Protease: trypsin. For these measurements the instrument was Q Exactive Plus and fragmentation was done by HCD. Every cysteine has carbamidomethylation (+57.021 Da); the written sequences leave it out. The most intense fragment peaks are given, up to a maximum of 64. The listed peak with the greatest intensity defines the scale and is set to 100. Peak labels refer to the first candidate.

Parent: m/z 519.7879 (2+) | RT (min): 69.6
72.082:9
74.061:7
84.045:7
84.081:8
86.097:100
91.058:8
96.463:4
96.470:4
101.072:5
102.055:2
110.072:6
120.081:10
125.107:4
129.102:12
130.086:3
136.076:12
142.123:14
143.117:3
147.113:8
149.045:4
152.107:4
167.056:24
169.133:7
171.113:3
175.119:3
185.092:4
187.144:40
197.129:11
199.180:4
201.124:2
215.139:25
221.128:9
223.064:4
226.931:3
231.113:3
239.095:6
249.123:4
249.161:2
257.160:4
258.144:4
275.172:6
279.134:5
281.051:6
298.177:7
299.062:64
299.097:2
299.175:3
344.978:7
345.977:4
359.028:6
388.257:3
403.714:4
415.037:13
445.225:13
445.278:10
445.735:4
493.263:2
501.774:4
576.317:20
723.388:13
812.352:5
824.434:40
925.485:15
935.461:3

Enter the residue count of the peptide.
It has 9 residues.

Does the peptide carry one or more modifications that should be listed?
No, there is none to report.

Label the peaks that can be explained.
mz,ion
86.097,immonium L/I
187.144,a2
824.434,y7
215.139,b2
576.317,y5
925.485,y8
723.388,y6
129.102,y1-H2O
197.129,b2-H2O
120.081,immonium F
445.278,y4
221.128,TF-CO internal
147.113,y1
84.081,immonium K-NH3
74.061,immonium T
298.177,b3-H2O
84.045,immonium Q-NH3
275.172,y2
101.072,immonium Q
403.714,y7-H2O^2
249.123,TF internal
258.144,y2-NH3
257.160,y2-H2O
130.086,y1-NH3
231.113,TF-H2O internal
388.257,y3
143.117,GL-CO internal
171.113,GL internal

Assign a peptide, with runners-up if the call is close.
1) LTTFMGLQK | 99%

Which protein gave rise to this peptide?
Sulfotransfer_1 domain-containing protein (WBGene00106092, A0A2A6CN11, Pristionchus pacificus), residues 206 to 214 (other genes whose proteins hold it: 2).

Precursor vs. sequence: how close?
Referenced to the computed m/z of 519.7863, the error is +3.2 ppm.